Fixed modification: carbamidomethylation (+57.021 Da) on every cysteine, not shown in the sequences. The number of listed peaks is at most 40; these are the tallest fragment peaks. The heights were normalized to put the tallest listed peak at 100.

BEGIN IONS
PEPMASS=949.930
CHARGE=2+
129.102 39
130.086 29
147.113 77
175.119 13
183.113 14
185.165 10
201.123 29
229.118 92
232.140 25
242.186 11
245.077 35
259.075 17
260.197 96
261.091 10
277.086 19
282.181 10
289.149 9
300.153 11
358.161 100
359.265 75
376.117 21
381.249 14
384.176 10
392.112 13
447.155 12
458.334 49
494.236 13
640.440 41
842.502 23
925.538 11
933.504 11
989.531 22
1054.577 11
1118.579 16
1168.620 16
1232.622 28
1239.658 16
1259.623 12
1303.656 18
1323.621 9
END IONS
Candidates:
* LDEM(+15.99)ANEM(+15.99)SDCIVVLK	99%
PTMs: oxidation on M4 and oxidation on M8
Chemical formula: C77H131N19O30S3
Calculated monoisotopic mass: 1897.8471 Da
Matched intensity: 66%
Bond coverage: 8 of 15
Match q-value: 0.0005
Protein match: Thioredoxin (LOC118276635, A0A2H1VFV3)
Location: 42-57
Protein's organism: Spodoptera frugiperda
Annotated peaks: 147.113: y1; 260.197: y2; 359.265: y3; 458.334: y4; 933.504: y8; 1323.621: y11; 229.118: b2; 358.161: b3; 129.102: y1-H2O; 130.086: y1-NH3; 242.186: y2-H2O; 1259.623: y11-CH4SO; 201.123: a2; 245.077: int(DE); 259.075: int(EM(+15.99)-H2O); 277.086: int(EM(+15.99)); 392.112: int(DEM(+15.99))

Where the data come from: Organisms in this study: Spodoptera frugiperda and Trichoplusia ni. Recorded for this sample: strain: Sf21; material: cells; extract: tryptic peptides, high pH reversed-phase prefractionated; method: MaxQuant Andromeda peak list, HCD FTMS. Proteolysis was carried out with trypsin. Peaks come from MaxQuant's processed lists, in which most multiply charged fragments are given as 1+.